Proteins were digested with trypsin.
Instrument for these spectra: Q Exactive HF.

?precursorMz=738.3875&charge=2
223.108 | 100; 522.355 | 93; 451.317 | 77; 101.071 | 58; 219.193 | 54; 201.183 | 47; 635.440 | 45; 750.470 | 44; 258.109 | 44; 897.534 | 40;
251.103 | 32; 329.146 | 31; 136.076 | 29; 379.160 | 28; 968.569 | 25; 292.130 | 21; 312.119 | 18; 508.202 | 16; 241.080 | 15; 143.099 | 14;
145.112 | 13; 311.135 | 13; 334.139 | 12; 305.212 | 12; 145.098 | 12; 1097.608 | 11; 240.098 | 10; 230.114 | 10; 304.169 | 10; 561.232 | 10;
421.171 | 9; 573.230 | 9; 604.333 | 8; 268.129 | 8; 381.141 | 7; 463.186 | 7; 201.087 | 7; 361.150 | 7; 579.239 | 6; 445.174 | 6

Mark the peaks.
101.071 Q immonium
136.076 Y immonium
201.087 internal EA
223.108 a2
230.114 internal QE-28
240.098 internal QE-18
251.103 b2
258.109 internal QE
292.130 internal YQ
305.212 intact tag
311.135 internal QEA-18
329.146 internal QEA
334.139 internal AFD
361.150 b3-18
379.160 b3
421.171 internal YQE
451.317 y1
508.202 b4
522.355 y2
561.232 b5-18
579.239 b5
604.333 y8-18(2+)
635.440 y3
750.470 y4
897.534 y5
968.569 y6
1097.608 y7

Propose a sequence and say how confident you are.
SYQEAFDIAK[iTRAQ8plex]
Posterior probability: 99%